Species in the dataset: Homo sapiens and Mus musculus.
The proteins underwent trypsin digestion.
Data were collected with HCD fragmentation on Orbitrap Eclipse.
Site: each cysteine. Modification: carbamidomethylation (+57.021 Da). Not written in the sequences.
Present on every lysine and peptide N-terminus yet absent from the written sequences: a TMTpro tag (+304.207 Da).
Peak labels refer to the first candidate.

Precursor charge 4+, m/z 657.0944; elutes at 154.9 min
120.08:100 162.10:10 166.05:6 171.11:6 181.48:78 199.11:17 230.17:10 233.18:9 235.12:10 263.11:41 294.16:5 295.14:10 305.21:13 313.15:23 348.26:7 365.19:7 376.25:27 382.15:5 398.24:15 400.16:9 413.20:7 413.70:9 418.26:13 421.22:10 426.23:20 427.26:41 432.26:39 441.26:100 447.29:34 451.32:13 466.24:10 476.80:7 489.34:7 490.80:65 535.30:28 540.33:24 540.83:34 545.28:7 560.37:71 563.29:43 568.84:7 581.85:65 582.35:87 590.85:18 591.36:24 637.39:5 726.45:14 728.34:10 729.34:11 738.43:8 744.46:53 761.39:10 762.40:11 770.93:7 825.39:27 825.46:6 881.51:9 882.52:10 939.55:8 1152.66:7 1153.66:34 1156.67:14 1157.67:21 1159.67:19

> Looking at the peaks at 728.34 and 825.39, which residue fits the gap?
A residue mass of 97.05, that of proline (P), matches the observed gap of 97.05.

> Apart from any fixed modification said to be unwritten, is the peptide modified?
Yes. Modification(s): oxidation on M21.

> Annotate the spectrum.
120.08 is imm(F), 166.05 is y1, 199.11 is y2-CH4SO, 235.12 is internal HP, 263.11 is y2, 295.14 is internal PTN-H2O, 305.21 is cleaved tag, 313.15 is internal PTN, 348.26 is a1, 365.19 is internal NLH, 376.25 is b1, 382.15 is y3-H2O, 400.16 is y3, 413.20 is y7 2+, 421.22 is internal PSHV, 426.23 is internal PTNL, 432.26 is b6-H2O 2+, 441.26 is b6 2+, 447.29 is b2, 466.24 is internal TNLH, 490.80 is b7 2+, 540.33 is b8 2+, 560.37 is b3, 563.29 is y5-CH4SO, 581.85 is b9-H2O 2+, 582.35 is b9-H2O 2+ 13C, 590.85 is b9 2+, 591.36 is b9 2+ 13C, 726.45 is b5-H2O, 728.34 is y6, 744.46 is b5, 761.39 is y7-CH4SO, 825.39 is y7, 881.51 is b6, 882.52 is b6 13C

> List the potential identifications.
1. AALPSHVVTMLDNFPTNLHPM(ox) (98%)

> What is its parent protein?
Citrate synthase, mitochondrial (CS, O75390, Homo sapiens), residues 145 to 165; number of other genes with the same peptide: 1.

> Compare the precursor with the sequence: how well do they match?
From the calculated m/z, 657.0927, an error of +2.6 ppm follows.